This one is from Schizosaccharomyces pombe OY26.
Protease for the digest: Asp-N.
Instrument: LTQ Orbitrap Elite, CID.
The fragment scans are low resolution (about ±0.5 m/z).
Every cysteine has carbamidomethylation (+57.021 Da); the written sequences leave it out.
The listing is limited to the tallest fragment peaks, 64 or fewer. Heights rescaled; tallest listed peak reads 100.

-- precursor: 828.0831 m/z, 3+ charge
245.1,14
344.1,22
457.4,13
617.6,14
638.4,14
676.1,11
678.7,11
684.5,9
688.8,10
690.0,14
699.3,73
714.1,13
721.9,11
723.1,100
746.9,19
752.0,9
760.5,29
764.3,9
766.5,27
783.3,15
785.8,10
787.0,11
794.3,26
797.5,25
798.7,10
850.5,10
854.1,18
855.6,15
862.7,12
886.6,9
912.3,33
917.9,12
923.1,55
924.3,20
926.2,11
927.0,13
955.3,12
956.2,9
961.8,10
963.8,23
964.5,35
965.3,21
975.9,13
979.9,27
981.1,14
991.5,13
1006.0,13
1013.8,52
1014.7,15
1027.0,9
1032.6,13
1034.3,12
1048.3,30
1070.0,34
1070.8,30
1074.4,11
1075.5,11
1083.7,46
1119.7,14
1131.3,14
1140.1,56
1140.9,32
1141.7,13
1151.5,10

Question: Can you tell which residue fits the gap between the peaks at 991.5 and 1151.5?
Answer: The gap is 160.0, which matches cysteine (C) with carbamidomethylation, residue mass 160.0.

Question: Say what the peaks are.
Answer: y6 638.4; y9 991.5; y10 1151.5; y15++ 850.5; y17++ 964.5; y18++ 1013.8; y19++ 1070.0; y20++ 1119.7; b2 245.1; b3 344.1; b4 457.4; b7 783.3; b16++ 923.1; b18++ 1048.3; b18+++ 699.3; b19++ 1083.7; b19+++ 723.1; b20++ 1140.1; b7-NH3 766.5; b20-H2O++ 1131.3

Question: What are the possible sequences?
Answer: DEVLVNIKYTGVCHTDLHALQG, probability 99%

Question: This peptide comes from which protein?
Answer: Alcohol dehydrogenase (adh1, P00332), residues 34 to 55.

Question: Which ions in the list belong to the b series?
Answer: b2, b3, b4, b7, b16, b18, b19 and b20.

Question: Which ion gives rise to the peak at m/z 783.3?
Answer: The signal at m/z 783.3 corresponds to b7, namely the first 7 residues (DEVLVNI), charge 1+.